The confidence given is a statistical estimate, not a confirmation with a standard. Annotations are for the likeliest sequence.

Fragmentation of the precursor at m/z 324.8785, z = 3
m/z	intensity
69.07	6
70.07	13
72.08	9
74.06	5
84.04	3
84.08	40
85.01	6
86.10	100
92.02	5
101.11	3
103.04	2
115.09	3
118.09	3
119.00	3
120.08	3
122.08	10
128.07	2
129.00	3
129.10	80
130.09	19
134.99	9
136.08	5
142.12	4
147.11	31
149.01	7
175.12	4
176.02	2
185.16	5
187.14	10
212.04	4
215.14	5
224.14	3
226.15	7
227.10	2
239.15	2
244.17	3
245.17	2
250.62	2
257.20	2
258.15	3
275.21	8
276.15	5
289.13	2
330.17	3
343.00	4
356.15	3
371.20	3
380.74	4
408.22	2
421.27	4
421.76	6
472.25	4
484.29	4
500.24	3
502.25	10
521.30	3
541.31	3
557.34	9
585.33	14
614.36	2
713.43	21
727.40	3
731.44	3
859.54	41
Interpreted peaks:
y1	147.11
y1 2+	74.06
y2	275.21
y4 2+	245.17
y6 2+	380.74
y7	859.54
b4	484.29
b5	585.33
y1-H2O	129.10
y1-NH3	130.09
y2-H2O	257.20
y7-H2O 2+	421.27
a2	185.16
a5	557.34
int(TI-CO)	187.14
int(TI)	215.14
int(DTI)	330.17
int(VRD)	371.20
int(VRDT)	472.25
Imm-V	72.08
Imm-K-NH3	84.08
Imm-L/I	86.10
Imm-K	101.11
Candidates:
1) IVRDTIKK, probability 99%
Error: +0.9 ppm; Matched intensity: 68%; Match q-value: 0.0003; Observed mass: 971.614 Da

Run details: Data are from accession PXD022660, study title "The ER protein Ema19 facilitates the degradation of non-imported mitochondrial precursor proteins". The study covers Chlamydomonas reinhardtii and Saccharomyces cerevisiae. Peptides were generated by digestion with trypsin. Run on Q Exactive HF. Multiply charged fragments may be listed at their singly charged m/z, since the data were charge-deconvoluted.